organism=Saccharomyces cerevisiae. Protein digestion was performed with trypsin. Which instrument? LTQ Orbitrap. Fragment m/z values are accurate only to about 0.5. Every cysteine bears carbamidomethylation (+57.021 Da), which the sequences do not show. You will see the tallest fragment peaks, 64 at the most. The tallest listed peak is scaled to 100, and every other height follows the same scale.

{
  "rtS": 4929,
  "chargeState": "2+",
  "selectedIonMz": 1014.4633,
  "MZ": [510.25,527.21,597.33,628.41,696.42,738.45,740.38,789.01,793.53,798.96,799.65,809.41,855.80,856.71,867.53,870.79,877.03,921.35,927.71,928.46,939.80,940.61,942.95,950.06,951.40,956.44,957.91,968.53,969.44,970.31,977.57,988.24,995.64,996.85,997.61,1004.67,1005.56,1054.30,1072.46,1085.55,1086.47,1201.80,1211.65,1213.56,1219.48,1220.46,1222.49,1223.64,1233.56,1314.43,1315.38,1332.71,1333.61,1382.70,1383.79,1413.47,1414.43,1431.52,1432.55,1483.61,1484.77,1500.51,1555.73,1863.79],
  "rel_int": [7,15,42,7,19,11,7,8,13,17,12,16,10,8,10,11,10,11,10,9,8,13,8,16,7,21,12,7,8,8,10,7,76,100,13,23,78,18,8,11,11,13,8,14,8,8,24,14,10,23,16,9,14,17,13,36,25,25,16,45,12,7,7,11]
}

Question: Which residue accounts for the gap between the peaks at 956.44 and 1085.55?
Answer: A residue mass of 129.04, that of glutamate (E), matches the observed gap of 129.11.

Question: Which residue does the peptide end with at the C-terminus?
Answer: Lysine, i.e. K.

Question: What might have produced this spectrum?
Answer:
1. EGMNLTCHEFIVSSFEK	99%

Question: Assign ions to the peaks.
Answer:
| m/z | ion |
|---|---|
| 510.25 | y4 |
| 527.21 | b5-H2O |
| 597.33 | y5 |
| 628.41 | b6-H2O |
| 696.42 | y6 |
| 789.01 | b7-NH3 |
| 798.96 | y13^2+ |
| 809.41 | y7 |
| 855.80 | y14^2+ |
| 877.03 | b15^2+ |
| 921.35 | y15^2+ |
| 950.06 | y16^2+ |
| 956.44 | y8 |
| 1005.56 | precursor-H2O^2+ |
| 1054.30 | b9-H2O |
| 1072.46 | b9 |
| 1085.55 | y9 |
| 1219.48 | b10 |
| 1222.49 | y10 |
| 1223.64 | y10 iso1 |
| 1314.43 | b11-H2O |
| 1315.38 | b11-H2O iso1 |
| 1332.71 | b11 |
| 1382.70 | y11 |
| 1383.79 | y11 iso1 |
| 1413.47 | b12-H2O |
| 1414.43 | b12-H2O iso1 |
| 1431.52 | b12 |
| 1432.55 | b12 iso1 |
| 1483.61 | y12 |
| 1484.77 | y12 iso1 |
| 1500.51 | b13-H2O |
| 1863.79 | b16-H2O |

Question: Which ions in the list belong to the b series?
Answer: b9, b10, b11, b12 and b15.